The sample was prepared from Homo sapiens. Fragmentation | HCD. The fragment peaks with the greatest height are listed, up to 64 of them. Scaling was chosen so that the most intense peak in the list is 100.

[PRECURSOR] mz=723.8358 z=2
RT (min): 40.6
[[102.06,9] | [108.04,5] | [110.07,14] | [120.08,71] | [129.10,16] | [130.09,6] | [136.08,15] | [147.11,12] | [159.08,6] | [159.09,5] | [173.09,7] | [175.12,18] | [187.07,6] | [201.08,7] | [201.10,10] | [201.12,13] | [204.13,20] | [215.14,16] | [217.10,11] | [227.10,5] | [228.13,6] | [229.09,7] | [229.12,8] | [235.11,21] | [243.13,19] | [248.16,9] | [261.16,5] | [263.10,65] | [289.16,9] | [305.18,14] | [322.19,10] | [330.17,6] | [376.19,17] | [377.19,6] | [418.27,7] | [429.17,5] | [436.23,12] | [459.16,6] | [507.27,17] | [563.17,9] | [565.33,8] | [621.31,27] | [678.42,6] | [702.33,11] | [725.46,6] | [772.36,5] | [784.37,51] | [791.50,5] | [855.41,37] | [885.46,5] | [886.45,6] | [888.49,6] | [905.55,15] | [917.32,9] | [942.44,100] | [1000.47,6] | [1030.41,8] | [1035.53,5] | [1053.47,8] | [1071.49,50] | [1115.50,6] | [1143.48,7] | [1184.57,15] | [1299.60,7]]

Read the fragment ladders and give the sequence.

The precursor at m/z 723.8358 with charge 2+ has a neutral mass of 1445.657 Da.

Take water plus a proton (19.018) as the start and read the y series from the C-terminus:
y1 175.12: +156.10 = R
y2 289.16: +114.04 = N
y3 436.23: +147.07 = F
y4 507.27: +71.04 = A
y5 621.31: +114.04 = N
y6 784.37: +163.06 = Y
y7 855.41: +71.04 = A
y8 942.44: +87.03 = S
y9 1071.49: +129.05 = E
y10 1184.57: +113.08 = L/I
y11 1299.60: +115.03 = D
Gap from the last y ion to MH+: 147.06 = F

b fragments, read from the N-terminus, starting with one proton (1.007):
b2 263.10: +262.09 = a gap that could be D + F, or M + M
b3 376.19: +113.09 = L/I

The assignment is FDLESAYNAFNR, and calculation gives its mass as 1445.658 Da. The masses do not tell L from I, so that choice is not read from the ladders.

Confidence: firm, 99%
What each peak is:
942.44	y8
120.08	F immonium
263.10	b2
784.37	y6
1071.49	y9
855.41	y7
621.31	y5
235.11	a2
243.13	LE internal
175.12	y1
376.19	b3
507.27	y4
215.14	LE-CO internal
1184.57	y10
136.08	Y immonium
201.12	DL-CO internal
436.23	y3
102.06	E immonium
289.16	y2
229.12	DL internal
1053.47	y9-H2O
1299.60	y11
159.08	SA internal